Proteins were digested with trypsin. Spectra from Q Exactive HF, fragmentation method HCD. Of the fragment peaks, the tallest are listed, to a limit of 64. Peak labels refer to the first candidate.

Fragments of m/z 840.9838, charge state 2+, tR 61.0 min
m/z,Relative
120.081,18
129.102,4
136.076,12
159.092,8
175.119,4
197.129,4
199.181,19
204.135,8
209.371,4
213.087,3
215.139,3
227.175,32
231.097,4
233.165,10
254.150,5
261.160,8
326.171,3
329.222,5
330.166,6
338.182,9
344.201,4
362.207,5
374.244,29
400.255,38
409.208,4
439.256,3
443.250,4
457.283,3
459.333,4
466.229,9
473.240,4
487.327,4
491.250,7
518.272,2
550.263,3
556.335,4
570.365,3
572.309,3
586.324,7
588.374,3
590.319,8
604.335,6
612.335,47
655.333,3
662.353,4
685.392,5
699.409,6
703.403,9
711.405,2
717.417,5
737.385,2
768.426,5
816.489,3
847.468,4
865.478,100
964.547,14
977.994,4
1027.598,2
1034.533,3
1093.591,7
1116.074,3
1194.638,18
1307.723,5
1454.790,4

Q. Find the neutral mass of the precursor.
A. Taking the proton mass 1.00728 off the m/z and then multiplying by 2 gives 1679.953 Da.

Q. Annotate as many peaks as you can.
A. 204.135 [y2+]; 400.255 [y4+]; 612.335 [y6+]; 711.405 [y7+]; 768.426 [y8+]; 865.478 [y9+]; 964.547 [y10+]; 1093.591 [y11+]; 1194.638 [y12+]; 1307.723 [y13+]; 1454.790 [y14+]; 227.175 [b2+]; 374.244 [b3+]; 487.327 [b4+]; 588.374 [b5+]; 717.417 [b6+]; 816.489 [b7+]; 129.102 [y1-H2O+]; 847.468 [y9-H2O+]; 570.365 [b5-H2O+]; 699.409 [b6-H2O+]; 199.181 [a2+]; 459.333 [a4+]; 197.129 [internal VP]; 213.087 [internal PD]; 215.139 [internal IT]; 231.097 [internal TE]; 233.165 [internal IF-CO]; 254.150 [internal VPG]; 261.160 [internal IF]; 326.171 [internal EVP]; 330.166 [internal TEV]; 362.207 [internal FIT]; 409.208 [internal VPDP]; 443.250 [internal ITEV]; 466.229 [internal PGVPD]; 491.250 [internal FITE]; 120.081 [imm F]

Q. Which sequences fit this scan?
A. LIFITEVPGVPDPVGK
Assignment confidence: confident

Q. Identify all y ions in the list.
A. y2, y4, y6, y7, y8, y9, y10, y11, y12, y13 and y14.

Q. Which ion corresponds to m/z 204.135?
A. m/z 204.135 is labelled y2+, which refers to the last 2 residues (GK), charge 1+.